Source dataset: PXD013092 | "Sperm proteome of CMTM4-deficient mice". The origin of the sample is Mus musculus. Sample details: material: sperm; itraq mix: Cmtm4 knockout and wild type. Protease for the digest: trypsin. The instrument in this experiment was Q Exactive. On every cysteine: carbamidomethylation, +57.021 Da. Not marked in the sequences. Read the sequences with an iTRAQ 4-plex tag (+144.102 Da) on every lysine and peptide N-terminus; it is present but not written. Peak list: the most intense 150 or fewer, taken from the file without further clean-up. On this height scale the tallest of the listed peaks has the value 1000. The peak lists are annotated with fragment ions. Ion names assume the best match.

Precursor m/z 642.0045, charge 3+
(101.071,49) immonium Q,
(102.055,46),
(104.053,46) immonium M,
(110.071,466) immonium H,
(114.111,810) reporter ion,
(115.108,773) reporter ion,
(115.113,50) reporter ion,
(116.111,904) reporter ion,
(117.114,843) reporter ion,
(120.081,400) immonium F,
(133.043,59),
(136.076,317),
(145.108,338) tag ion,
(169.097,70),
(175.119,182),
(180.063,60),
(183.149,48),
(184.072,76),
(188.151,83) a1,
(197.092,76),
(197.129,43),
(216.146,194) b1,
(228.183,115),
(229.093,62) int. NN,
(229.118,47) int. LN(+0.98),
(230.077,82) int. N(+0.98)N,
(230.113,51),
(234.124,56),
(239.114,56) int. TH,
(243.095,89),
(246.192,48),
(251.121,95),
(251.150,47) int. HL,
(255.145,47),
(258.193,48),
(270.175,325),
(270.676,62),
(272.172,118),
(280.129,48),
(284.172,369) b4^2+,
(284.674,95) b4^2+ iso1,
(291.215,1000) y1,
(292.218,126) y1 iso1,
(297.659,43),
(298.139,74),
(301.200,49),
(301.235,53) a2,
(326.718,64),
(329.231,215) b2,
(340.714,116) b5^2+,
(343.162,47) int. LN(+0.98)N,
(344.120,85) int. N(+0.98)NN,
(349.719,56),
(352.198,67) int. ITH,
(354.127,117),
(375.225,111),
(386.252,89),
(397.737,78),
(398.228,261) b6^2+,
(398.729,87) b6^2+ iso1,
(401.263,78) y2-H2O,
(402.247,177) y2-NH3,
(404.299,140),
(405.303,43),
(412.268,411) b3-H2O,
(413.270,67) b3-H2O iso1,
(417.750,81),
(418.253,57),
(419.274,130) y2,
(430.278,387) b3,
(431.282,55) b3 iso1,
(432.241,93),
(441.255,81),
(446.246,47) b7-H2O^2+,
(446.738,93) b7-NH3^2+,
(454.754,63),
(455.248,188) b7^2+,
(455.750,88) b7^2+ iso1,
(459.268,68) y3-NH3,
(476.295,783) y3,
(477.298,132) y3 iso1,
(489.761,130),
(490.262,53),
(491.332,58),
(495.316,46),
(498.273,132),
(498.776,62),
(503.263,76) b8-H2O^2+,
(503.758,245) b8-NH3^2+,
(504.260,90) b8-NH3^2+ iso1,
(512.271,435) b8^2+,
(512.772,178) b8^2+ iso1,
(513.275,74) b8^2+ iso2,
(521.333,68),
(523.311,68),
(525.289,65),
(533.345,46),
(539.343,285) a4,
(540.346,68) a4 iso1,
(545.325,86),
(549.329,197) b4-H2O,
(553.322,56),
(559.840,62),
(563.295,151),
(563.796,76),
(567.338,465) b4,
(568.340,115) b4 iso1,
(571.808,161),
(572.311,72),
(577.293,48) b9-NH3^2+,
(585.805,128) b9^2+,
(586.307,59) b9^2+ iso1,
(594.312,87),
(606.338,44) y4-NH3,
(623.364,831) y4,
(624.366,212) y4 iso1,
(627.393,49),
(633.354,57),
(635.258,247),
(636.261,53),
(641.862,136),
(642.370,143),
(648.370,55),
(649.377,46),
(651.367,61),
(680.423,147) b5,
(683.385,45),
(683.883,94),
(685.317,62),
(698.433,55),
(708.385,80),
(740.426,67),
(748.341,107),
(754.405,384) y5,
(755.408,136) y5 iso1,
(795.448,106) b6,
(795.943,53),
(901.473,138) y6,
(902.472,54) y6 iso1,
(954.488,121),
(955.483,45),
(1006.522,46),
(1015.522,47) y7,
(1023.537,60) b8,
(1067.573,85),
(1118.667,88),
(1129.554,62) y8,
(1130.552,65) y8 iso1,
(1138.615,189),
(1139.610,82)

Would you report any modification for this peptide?
Yes, as follows: deamidation on N6.

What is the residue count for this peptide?
Residues: 14.

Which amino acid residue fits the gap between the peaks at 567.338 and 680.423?
The two peaks differ by 113.085; this matches leucine or isoleucine (L/I), residue mass 113.084.

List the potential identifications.
AITHLN(+0.98)NNFMFGQK, 0.95

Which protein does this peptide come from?
Heterogeneous nuclear ribonucleoprotein L (Hnrnpl, Q8R081), residues 432 to 445.

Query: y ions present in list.
y1, y2, y3, y4, y5, y6, y7 and y8.